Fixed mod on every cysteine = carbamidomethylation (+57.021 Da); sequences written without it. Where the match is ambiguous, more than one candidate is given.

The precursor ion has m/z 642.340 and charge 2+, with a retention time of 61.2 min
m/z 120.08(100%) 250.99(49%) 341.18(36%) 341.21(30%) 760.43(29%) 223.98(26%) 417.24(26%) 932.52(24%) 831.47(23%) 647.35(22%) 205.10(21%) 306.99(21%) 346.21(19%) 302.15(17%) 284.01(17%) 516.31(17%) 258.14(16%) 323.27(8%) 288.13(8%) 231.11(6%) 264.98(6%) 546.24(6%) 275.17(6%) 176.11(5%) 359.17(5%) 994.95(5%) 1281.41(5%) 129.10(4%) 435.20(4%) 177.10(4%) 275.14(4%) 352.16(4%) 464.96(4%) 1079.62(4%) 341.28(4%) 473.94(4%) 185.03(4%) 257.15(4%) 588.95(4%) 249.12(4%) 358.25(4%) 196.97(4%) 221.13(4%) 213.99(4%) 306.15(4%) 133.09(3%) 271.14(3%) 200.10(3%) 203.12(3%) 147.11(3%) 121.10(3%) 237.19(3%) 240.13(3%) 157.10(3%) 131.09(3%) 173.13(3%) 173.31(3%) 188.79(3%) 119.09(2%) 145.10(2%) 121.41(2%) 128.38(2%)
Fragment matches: 120.08 immonium F; 129.10 y1-18; 147.11 y1; 177.10 a2; 200.10 int. AQ; 203.12 int. MV-28; 205.10 b2; 221.13 int. FT-28; 231.11 int. MV; 249.12 int. FT; 258.14 y2-17; 271.14 int. AAQ; 275.17 y2; 288.13 int. GFT-18; 302.15 int. MVA; 306.15 int. GFT; 346.21 y3; 352.16 b3; 417.24 y4; 435.20 b4-18; 516.31 y5; 647.35 y6; 760.43 y7; 831.47 y8; 932.52 y9
Proposed sequence: FGFTALMVAAQK 99%
Mods: none | Calculated mass: 1282.6744 Da | Protein match: Fibronectin type 3 and ankyrin repeat domains protein 1 (FANK1, Q8TC84) | Species: Homo sapiens | Observed mass: 1282.665 Da | Order not fixed by the main ion series: F1-G2

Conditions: The sample is from Homo sapiens. Proteolysis was carried out with trypsin. The data were collected using HCD fragmentation.